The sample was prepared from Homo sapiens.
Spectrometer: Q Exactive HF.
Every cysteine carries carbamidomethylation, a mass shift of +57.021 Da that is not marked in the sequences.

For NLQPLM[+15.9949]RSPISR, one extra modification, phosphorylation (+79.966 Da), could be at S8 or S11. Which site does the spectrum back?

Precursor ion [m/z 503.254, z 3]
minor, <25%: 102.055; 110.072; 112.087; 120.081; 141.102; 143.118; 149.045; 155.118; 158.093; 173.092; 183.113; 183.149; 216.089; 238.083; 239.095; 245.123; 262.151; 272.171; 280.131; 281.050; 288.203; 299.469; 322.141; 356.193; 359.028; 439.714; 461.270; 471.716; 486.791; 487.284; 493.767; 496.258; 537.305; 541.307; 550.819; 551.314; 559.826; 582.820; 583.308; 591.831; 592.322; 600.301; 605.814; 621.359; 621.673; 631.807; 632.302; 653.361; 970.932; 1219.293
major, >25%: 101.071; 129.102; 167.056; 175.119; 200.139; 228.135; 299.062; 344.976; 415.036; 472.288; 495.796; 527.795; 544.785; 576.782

The modification is assigned to S8: NLQPLM[+15.9949]RS[+79.9663]PISR. The observation of y2 at 262.151 and y4 at 472.288 is consistent with S8 and inconsistent with S11.

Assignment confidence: 99%
Peak labels: {"101.071": "imm Q", "112.087": "imm R-NH3", "158.093": "y1-NH3", "175.119": "y1", "200.139": "a2", "228.135": "b2", "245.123": "y2-NH3", "262.151": "y2", "356.193": "b3", "439.714": "y7-CH4SO²⁺", "471.716": "y7²⁺", "472.288": "y4", "527.795": "y9-H3PO4²⁺", "541.307": "y5-H3PO4", "544.785": "y9-CH4SO²⁺", "576.782": "y9²⁺", "591.831": "y10-H3PO4²⁺", "592.322": "y10-H3PO4²⁺+i", "631.807": "y10-H2O²⁺", "632.302": "y10-NH3²⁺"}